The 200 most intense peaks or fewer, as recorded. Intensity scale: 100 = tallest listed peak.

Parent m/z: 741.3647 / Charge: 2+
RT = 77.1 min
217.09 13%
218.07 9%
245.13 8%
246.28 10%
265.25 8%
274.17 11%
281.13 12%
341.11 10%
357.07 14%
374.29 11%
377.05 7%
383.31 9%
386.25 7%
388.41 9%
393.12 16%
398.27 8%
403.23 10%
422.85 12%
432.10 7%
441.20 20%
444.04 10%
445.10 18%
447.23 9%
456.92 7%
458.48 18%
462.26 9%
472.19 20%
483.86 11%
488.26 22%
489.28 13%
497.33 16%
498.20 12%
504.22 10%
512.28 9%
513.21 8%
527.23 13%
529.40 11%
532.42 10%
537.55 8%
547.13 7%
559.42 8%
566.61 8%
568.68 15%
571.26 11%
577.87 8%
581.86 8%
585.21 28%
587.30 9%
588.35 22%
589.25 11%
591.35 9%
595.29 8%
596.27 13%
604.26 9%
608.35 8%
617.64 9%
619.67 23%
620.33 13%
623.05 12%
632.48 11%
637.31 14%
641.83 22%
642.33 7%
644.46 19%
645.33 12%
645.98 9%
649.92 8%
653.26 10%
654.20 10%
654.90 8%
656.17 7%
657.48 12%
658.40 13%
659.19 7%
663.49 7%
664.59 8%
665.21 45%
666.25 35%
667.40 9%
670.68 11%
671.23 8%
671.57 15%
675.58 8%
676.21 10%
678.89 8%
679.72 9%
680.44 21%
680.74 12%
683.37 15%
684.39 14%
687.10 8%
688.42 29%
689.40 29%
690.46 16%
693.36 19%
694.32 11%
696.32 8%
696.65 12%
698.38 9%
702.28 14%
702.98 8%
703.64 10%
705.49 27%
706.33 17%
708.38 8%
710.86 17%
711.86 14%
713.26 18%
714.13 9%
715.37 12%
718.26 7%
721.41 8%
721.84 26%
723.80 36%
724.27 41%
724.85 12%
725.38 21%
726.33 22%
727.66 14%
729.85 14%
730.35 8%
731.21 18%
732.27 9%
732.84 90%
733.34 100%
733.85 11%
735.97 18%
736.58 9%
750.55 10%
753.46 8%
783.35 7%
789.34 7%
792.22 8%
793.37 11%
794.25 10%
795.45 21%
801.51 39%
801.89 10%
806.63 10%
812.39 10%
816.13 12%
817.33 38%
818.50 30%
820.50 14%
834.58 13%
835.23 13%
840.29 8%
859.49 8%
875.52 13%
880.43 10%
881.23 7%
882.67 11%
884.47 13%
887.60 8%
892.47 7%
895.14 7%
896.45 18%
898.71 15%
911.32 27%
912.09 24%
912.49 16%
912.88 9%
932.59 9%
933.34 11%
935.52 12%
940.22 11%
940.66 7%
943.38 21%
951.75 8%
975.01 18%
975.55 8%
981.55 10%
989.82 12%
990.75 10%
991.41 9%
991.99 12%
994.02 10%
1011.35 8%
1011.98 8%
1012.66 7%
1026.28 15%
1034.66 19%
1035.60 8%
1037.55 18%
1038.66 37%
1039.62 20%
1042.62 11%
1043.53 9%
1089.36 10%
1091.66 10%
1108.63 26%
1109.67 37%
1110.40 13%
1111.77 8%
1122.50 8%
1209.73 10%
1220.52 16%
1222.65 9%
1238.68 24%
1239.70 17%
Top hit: LMEAGYETVDVVR, 0.99
Chemical formula: C64H104N16O22S
Intensity explained: 17%
Bond coverage: 9 of 12
Protein: Rhodanese domain-containing protein (AB1Y20_006729, A0AB34IZP0)
Measured neutral mass: 1480.715 Da
Peak identities: y2 = 274.17; y4 = 488.26; y5 = 587.30; y6 = 688.42; y7 = 817.33; y9 = 1037.55; y10 = 1108.63; b2 = 245.13; b3 = 374.29; b4 = 445.10; b6 = 665.21; b10 = 1109.67; a2 = 217.09; prec-H2O++ = 732.84; prec-NH3++ = 733.34

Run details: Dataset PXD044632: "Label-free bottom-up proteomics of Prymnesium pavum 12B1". The sample was sourced from Prymnesium parvum. Conditions of this sample: strain: 12B1; material: lyophilized cell pellet; extract: tryptic peptides (urea/SDS lysate). enzyme=trypsin. MS instrument: Orbitrap Fusion | fragmentation: CID. Fragment masses are of low resolution, good to about 0.5 m/z.